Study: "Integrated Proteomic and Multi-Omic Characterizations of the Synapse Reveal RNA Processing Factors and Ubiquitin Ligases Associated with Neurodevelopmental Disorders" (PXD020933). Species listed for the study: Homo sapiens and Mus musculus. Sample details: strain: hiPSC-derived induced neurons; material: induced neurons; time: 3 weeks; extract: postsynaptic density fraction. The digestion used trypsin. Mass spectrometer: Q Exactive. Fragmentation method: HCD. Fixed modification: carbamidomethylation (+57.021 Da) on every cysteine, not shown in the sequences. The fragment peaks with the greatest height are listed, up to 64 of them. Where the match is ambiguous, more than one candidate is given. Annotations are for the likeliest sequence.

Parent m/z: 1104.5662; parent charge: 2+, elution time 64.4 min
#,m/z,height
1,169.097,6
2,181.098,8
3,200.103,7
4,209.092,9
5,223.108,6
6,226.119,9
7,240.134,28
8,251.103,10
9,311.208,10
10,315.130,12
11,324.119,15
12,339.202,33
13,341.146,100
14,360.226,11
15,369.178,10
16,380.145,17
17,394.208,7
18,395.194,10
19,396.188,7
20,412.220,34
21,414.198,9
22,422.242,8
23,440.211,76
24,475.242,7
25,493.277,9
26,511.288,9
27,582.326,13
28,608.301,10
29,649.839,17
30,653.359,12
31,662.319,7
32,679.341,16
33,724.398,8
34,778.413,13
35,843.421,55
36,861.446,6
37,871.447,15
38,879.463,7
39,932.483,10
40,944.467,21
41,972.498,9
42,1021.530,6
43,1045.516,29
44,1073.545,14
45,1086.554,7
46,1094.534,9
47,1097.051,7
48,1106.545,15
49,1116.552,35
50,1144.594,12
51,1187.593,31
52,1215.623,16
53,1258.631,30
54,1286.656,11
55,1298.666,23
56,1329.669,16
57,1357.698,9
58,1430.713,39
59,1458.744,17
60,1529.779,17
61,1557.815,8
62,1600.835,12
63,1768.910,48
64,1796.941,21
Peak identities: 360.226 y4, 843.421 y9, 944.467 y10 +T, 1045.516 y11 +T, 1116.552 y12 +A, 1187.593 y13 +A, 1258.631 y14 +A, 1329.669 y15 +A, 1430.713 y16 +T, 1529.779 y17 +V, 1600.835 y18 +A, 1768.910 y20 +PA, 226.119 b2 +[Delta:H(2)C(2)]-QA, 341.146 b3 +D, 440.211 b4 +V, 608.301 b6 +PA, 679.341 b7 +A, 778.413 b8 +V, 879.463 b9 +T, 1021.530 b11 +AA, 209.092 b2-NH3, 324.119 b3-NH3, 662.319 b7-NH3, 861.446 b9-H2O, 932.483 b10-H2O, 412.220 a4, 169.097 internal-PA, 240.134 internal-PAA, 339.202 internal-VPAA, 369.178 internal-PAAE, 511.288 internal-PAAVTA
Plausible peptides: {"[Delta:H(2)C(2)]-QADVPAAVTAAAATTPAAEDAAAK": "90%"}
Modified residues: an acetaldehyde adduct on the N-terminus | Calculated mass: 2207.1070 Da | Mass error: +4.9 ppm | Matched intensity: 67% | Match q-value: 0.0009 | From protein: Neuromodulin (GAP43, P17677) | Location: 167-190 | Protein's organism: Homo sapiens | Observed mass: 2207.118 Da | Order not fixed by the main ion series: Q1-A2, P5-A6, P16-D20, A21-K24